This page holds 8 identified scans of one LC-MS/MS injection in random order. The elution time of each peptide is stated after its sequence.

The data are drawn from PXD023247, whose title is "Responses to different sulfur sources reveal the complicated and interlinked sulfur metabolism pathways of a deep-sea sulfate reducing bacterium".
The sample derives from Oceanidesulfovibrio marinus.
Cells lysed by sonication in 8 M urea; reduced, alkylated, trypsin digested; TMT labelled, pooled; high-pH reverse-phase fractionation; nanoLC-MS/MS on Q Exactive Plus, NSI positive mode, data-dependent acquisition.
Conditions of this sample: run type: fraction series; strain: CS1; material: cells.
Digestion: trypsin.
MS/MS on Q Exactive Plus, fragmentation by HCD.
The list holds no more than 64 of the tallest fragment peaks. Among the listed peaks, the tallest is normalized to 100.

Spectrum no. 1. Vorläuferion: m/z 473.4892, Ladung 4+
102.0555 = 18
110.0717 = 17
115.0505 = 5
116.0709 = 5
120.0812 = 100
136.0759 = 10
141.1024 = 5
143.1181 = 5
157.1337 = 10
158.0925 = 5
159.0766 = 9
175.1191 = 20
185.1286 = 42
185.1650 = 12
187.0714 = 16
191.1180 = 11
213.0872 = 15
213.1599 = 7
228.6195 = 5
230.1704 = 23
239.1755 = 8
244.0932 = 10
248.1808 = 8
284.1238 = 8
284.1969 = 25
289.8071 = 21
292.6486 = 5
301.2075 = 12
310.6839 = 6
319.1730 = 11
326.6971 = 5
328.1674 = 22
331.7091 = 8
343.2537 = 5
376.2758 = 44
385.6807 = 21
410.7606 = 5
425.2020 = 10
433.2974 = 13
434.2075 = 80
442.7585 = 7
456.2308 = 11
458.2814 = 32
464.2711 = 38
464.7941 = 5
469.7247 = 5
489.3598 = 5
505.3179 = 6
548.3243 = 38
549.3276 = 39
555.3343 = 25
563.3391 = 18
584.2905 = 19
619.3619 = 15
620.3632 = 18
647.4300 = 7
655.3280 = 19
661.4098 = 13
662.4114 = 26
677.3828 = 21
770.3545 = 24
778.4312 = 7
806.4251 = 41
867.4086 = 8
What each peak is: 102.0555 is immonium E, 110.0717 is immonium H, 115.0505 is int GG, 120.0812 is immonium F, 136.0759 is immonium Y, 158.0925 is y1-NH3, 159.0766 is int GE-CO, 175.1191 is y1, 187.0714 is int GE, 213.0872 is int PN(+0.98), 228.6195 is y4++, 230.1704 is tag ion, 244.0932 is int GGE, 284.1238 is int APN(+0.98), 289.8071 is y9+++, 292.6486 is y6++, 301.2075 is b1, 319.1730 is y3, 328.1674 is y7++, 385.6807 is y8++, 425.2020 is y9-H2O++, 434.2075 is y9++, 456.2308 is y4, 464.2711 is b2, 469.7247 is y10++, 563.3391 is b3, 584.2905 is y6, 620.3632 is b4, 655.3280 is y7, 677.3828 is b5, 770.3545 is y8, 778.4312 is a6, 806.4251 is b6, 867.4086 is y9
Potential peptides: {"(+229.16)-AYVGGEFAPN(+0.98)AGAHSGR": 0.99}
RT (min): 24.2

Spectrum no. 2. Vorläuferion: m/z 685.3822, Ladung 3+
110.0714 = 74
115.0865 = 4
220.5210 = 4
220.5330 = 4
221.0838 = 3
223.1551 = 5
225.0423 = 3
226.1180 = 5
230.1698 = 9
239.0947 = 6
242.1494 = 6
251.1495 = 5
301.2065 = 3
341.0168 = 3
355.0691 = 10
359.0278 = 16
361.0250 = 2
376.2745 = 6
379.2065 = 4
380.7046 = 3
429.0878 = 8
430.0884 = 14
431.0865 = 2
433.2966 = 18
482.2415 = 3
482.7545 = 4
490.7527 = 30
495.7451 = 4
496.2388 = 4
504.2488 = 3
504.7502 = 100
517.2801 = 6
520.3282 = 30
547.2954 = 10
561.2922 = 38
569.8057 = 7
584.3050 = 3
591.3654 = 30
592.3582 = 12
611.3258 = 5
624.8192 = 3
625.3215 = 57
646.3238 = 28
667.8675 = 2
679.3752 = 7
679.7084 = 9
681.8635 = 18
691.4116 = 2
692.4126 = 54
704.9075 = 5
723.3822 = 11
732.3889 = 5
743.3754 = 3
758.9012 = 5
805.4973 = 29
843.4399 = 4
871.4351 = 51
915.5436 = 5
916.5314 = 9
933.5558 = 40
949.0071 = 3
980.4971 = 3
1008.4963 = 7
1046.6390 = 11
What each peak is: 110.0714 is immonium H, 223.1551 is int HI-CO, 226.1180 is int PQ, 230.1698 is tag ion, 242.1494 is int IQ, 251.1495 is int HI, 301.2065 is b1, 376.2745 is y1, 379.2065 is int QHI, 433.2966 is y2, 495.7451 is b7-H2O++, 496.2388 is b7-NH3++, 504.7502 is b7++, 517.2801 is b3, 520.3282 is y3, 561.2922 is b8++, 591.3654 is y4, 592.3582 is y9++, 625.3215 is b9++, 646.3238 is b4, 679.3752 is prec-H2O+++, 679.7084 is prec-NH3+++, 681.8635 is b10++, 692.4126 is y5, 704.9075 is y11++, 723.3822 is b11-H2O++, 732.3889 is b11++, 743.3754 is b5, 758.9012 is b12-H2O++, 805.4973 is y6, 843.4399 is a6, 871.4351 is b6, 915.5436 is y7-H2O, 916.5314 is y7-NH3, 933.5558 is y7, 980.4971 is a7, 1008.4963 is b7, 1046.6390 is y8
Potential peptides: {"(+229.16)-ASEEPQHIQLTASGK(+229.16)": 0.99}
RT (min): 23.5

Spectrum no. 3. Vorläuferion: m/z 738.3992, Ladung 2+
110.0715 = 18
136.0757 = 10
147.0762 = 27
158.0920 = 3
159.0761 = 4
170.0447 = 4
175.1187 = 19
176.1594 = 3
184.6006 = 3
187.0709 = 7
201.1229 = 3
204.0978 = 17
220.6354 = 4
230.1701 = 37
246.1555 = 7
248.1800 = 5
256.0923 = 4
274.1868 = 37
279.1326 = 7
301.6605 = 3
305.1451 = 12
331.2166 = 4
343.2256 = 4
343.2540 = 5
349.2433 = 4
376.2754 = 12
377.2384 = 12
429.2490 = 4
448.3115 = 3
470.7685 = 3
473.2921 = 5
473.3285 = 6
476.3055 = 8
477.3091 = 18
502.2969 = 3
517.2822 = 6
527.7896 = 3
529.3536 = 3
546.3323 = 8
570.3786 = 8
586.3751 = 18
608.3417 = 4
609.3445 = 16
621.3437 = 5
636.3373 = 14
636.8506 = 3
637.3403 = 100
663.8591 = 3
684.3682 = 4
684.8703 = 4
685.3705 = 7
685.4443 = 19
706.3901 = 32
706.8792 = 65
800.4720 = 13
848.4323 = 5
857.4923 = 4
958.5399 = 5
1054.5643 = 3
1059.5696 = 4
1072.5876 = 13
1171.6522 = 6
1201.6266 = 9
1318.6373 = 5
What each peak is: 147.0762 is y1, 187.0709 is y2-NH3, 204.0978 is y2, 230.1701 is tag ion, 305.1451 is y3, 473.2921 is b3, 586.3751 is b4, 685.4443 is b5, 800.4720 is b6, 857.4923 is b7, 958.5399 is b8, 1054.5643 is b9-H2O, 1072.5876 is b9, 1171.6522 is b10
Potential peptides: {"(+229.16)-GSVLVDGTNVTGQ": 0.99}
RT (min): 31.3

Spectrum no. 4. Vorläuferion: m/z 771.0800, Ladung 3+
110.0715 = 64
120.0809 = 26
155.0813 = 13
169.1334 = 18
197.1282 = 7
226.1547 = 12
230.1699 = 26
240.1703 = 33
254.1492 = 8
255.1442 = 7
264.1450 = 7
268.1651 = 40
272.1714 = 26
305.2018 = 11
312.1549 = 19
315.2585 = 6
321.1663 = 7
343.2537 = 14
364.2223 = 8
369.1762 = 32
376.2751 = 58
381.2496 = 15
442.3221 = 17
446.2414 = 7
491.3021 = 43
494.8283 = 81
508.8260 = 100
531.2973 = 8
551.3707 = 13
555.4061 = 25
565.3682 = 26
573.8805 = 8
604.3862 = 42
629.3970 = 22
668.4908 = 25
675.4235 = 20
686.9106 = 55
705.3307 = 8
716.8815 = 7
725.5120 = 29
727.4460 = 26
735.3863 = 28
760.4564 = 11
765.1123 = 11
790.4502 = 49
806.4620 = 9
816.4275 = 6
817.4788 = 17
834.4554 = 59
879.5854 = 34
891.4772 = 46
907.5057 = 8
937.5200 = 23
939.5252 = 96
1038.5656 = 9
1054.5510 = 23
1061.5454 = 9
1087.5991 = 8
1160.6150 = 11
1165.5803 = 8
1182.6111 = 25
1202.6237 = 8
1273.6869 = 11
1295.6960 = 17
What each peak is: 120.0809 is immonium F, 230.1699 is tag ion, 254.1492 is int VGP, 312.1549 is int PVD, 369.1762 is int GPVD, 376.2751 is y1, 491.3021 is y2, 531.2973 is b3, 604.3862 is y3, 675.4235 is y4, 735.3863 is b5, 790.4502 is y5, 806.4620 is a6, 834.4554 is b6, 891.4772 is b7, 937.5200 is y6, 1038.5656 is y7, 1087.5991 is b9, 1202.6237 is b10
Potential peptides: {"(+229.16)-EATFGVGPVDATFN(+0.98)AIDK(+229.16)": 0.99}
RT (min): 48.8

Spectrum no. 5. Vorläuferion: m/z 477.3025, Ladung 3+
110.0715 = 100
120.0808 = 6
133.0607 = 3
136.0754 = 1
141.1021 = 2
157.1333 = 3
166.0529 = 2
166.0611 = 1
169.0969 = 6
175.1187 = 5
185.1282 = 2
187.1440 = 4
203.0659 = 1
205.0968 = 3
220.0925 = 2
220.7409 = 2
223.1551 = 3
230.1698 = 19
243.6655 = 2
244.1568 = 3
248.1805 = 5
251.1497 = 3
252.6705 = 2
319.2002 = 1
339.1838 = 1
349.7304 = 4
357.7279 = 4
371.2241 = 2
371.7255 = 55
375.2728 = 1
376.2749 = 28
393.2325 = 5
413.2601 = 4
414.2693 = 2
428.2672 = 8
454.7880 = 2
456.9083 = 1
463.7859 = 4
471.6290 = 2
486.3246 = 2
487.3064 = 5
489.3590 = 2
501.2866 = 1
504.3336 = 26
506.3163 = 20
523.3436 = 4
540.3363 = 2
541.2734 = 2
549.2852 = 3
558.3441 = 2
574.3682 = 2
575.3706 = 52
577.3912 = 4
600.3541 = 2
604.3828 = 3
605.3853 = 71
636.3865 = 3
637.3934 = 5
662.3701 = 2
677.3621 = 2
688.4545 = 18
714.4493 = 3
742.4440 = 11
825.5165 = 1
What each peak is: 110.0715 is immonium H, 136.0754 is immonium Y, 157.1333 is int LA-CO, 185.1282 is int LA, 223.1551 is int HL-CO, 230.1698 is tag ion, 244.1568 is y2-NH3++, 251.1497 is int HL, 252.6705 is y2++, 371.7255 is b4++, 376.2749 is y1, 393.2325 is b1, 413.2601 is y5++, 428.2672 is b5++, 463.7859 is b6++, 471.6290 is prec-NH3+++, 486.3246 is y2-H2O, 487.3064 is y2-NH3, 504.3336 is y2, 506.3163 is b2, 558.3441 is y3-NH3, 575.3706 is y3, 577.3912 is a3, 605.3853 is b3, 688.4545 is y4, 714.4493 is a4, 742.4440 is b4, 825.5165 is y5
Potential peptides: {"(+229.16)-YLVHLAQK(+229.16)": 0.99}
RT (min): 31.6

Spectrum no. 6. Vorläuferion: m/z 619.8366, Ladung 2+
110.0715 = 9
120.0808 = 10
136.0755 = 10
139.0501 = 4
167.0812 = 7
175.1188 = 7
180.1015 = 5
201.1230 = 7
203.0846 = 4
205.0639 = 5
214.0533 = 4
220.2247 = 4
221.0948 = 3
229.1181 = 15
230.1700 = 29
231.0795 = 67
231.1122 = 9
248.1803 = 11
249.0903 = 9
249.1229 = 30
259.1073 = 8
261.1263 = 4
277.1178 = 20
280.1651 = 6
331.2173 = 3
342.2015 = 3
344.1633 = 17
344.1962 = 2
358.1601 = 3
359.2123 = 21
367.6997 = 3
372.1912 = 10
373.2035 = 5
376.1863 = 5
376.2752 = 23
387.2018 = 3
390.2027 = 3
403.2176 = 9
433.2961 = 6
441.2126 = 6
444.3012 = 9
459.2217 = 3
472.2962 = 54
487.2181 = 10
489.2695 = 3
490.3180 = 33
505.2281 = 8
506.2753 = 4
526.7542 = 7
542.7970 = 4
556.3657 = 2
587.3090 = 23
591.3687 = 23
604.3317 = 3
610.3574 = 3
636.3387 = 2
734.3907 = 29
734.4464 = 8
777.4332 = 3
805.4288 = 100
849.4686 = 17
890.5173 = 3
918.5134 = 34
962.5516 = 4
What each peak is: 120.0808 is immonium F, 230.1700 is tag ion, 249.1229 is a2, 259.1073 is b2-H2O, 277.1178 is b2, 342.2015 is int LDI, 359.2123 is y4-NH3++, 372.1912 is b3-H2O, 376.1863 is int FLD, 376.2752 is y1, 390.2027 is b3, 487.2181 is b4-H2O, 489.2695 is int FLDI, 490.3180 is y2, 505.2281 is b4, 604.3317 is y3-NH3, 734.4464 is y4, 849.4686 is y5, 962.5516 is y6
Potential peptides: {"EFLDIMNK(+229.16)": 0.99}
RT (min): 41.9

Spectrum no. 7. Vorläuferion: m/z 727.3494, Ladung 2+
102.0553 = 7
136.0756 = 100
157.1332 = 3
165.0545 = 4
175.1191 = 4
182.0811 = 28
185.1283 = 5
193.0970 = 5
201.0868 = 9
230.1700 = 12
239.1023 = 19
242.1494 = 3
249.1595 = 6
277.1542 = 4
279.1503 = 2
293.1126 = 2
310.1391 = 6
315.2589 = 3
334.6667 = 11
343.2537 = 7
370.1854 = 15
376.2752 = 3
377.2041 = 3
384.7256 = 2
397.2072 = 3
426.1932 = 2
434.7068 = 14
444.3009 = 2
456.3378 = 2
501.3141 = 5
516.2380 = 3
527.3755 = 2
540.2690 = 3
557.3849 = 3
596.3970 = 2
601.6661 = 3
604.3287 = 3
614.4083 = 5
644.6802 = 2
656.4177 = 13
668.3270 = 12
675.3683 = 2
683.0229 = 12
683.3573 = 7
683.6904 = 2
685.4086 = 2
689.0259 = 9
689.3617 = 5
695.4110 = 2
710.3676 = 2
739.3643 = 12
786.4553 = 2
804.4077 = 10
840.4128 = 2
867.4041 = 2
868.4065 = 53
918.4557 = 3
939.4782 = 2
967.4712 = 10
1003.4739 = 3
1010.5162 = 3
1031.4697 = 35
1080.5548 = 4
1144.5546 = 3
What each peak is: 102.0553 is immonium E, 136.0756 is immonium Y, 157.1332 is int LA-CO, 182.0811 is y1, 185.1283 is int LA, 201.0868 is int AE, 230.1700 is tag ion, 239.1023 is y2, 242.1494 is int LAG, 249.1595 is int YL-CO, 277.1542 is int YL, 293.1126 is int EY, 310.1391 is y3, 377.2041 is b1, 540.2690 is b2, 604.3287 is b3-CH4SO, 668.3270 is b3, 675.3683 is b4-CH4SO, 739.3643 is b4, 804.4077 is b5-CH4SO, 840.4128 is a5, 868.4065 is b5, 967.4712 is b6-CH4SO, 1003.4739 is a6, 1031.4697 is b6, 1080.5548 is b7-CH4SO, 1144.5546 is b7
Potential peptides: {"(+229.16)-M(+15.99)YQAEYLAGY": 0.99}
RT (min): 37.1

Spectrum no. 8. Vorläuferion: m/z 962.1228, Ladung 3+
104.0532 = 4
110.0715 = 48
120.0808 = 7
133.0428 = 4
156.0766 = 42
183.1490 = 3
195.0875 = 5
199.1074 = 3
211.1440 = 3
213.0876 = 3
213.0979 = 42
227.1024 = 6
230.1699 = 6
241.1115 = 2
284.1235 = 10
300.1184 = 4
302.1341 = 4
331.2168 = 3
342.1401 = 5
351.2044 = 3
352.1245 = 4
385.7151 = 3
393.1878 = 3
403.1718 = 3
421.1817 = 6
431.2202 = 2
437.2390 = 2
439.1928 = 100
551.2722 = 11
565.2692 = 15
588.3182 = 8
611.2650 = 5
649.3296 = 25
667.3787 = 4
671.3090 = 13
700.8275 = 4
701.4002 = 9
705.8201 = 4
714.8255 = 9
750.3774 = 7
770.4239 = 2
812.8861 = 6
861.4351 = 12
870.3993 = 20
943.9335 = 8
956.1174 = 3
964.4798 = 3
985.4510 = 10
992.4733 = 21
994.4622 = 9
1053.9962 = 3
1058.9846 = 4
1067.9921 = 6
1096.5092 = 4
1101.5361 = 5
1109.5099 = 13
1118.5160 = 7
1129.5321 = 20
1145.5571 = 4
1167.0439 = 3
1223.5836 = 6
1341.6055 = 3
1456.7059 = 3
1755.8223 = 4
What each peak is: 104.0532 is immonium M, 110.0715 is immonium H, 120.0808 is immonium F, 133.0428 is immonium C(cam), 156.0766 is y1, 183.1490 is int PL-CO, 195.0875 is y2-H2O, 199.1074 is int TP, 211.1440 is int PL, 213.0876 is int PD, 213.0979 is y2, 227.1024 is int PE, 230.1699 is tag ion, 284.1235 is int PEG, 300.1184 is int PDS, 331.2168 is b1, 342.1401 is y3, 421.1817 is y4-H2O, 437.2390 is int PLPE, 439.1928 is y4, 565.2692 is b8++, 588.3182 is b4, 611.2650 is int PDSPVD, 649.3296 is y6, 671.3090 is b10++, 701.4002 is b5, 705.8201 is b11-H2O++, 714.8255 is b11++, 750.3774 is y7, 812.8861 is b13++, 861.4351 is b6, 870.3993 is b14++, 943.9335 is b15++, 956.1174 is prec-H2O+++, 964.4798 is a7, 985.4510 is b16-H2O++, 992.4733 is b7, 994.4622 is b16++, 1058.9846 is b17-H2O++, 1067.9921 is b17++, 1101.5361 is a8, 1109.5099 is b18-H2O++, 1118.5160 is b18++, 1129.5321 is b8, 1145.5571 is y10, 1167.0439 is b19++, 1223.5836 is b20++, 1341.6055 is b10, 1456.7059 is y13, 1755.8223 is y16
Potential peptides: {"(+229.16)-TGAEIC(+57.02)MHPDSPVDFTFTPLPEGH": 0.99}
RT (min): 48.8